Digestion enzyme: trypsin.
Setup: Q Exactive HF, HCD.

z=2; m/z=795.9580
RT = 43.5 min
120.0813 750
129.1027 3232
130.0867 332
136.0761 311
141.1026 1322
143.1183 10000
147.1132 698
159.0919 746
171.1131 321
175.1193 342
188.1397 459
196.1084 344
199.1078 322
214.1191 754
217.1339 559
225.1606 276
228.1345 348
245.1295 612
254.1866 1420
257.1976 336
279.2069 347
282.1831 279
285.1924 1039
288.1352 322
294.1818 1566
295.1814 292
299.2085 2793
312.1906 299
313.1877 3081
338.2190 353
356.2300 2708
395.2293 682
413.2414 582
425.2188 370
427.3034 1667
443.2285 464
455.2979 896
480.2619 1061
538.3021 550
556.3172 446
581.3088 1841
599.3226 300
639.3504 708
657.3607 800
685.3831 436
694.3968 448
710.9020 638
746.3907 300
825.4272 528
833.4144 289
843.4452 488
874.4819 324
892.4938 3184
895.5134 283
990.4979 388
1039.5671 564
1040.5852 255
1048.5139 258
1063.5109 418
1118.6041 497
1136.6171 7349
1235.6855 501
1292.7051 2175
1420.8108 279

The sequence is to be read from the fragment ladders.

The neutral mass of the precursor (m/z 795.9580, 2+) is 1589.901 Da.

y ladder as read from the C-terminus, with water plus a proton (19.018) as the base:
y1 147.1132: +128.0954 = K
y2 294.1818: +147.0686 = F
y3 480.2619: +186.0801 = W
y4 581.3088: +101.0469 = T
y5 694.3968: +113.0880 = L/I
y7 892.4938: +198.0970 = a gap, perhaps P + T
y8 1039.5671: +147.0733 = F
y9 1136.6171: +97.0500 = P
y10 1235.6855: +99.0684 = V
y11 1292.7051: +57.0196 = G
y12 1420.8108: +128.1057 = K
From the last y ion to the whole peptide (MH+): 170.10 = L/I with the terminal +57.02

b ladder from the N-terminus, baseline proton = 1.007:
b1 171.1131: +170.1058 = L/I with the terminal +57.02
b2 299.2085: +128.0954 = K
b3 356.2300: +57.0215 = G
b4 455.2979: +99.0679 = V

Sequence with mass gaps: [Carbamidomethyl]-LKGVPF{198.0970}LTWFK. Leu and Ile weigh the same, so both are written L.

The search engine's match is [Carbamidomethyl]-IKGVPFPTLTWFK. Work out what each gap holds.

198.0970: PT, 198.100 by calculation
Calculated mass 1589.897 Da; observed 1589.901 Da.

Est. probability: 85%
Fragment assignments: 143.1183 is a1, 1136.6171 is y9, 129.1027 is y1-H2O, 892.4938 is y7, 299.2085 is b2, 356.2300 is b3, 1292.7051 is y11, 581.3088 is y4, 427.3034 is a4, 294.1818 is y2, 480.2619 is y3, 285.1924 is internal KGV, 455.2979 is b4, 657.3607 is internal PFPTLT, 120.0813 is immonium F, 159.0919 is immonium W, 147.1132 is y1, 710.9020 is y12++, 245.1295 is internal PF, 413.2414 is internal PTLT, 1039.5671 is y8, 217.1339 is internal PF-CO, 1235.6855 is y10, 1118.6041 is y9-H2O, 443.2285 is internal PFPT, 694.3968 is y5, 556.3172 is internal PFPTL, 338.2190 is b3-H2O, 130.0867 is y1-NH3, 874.4819 is y7-H2O, 199.1078 is internal PT, 288.1352 is internal TW, 171.1131 is b1, 746.3907 is internal PTLTWF, 599.3226 is internal PTLTW, 312.1906 is internal PTL, 282.1831 is b2-NH3, 1420.8108 is y12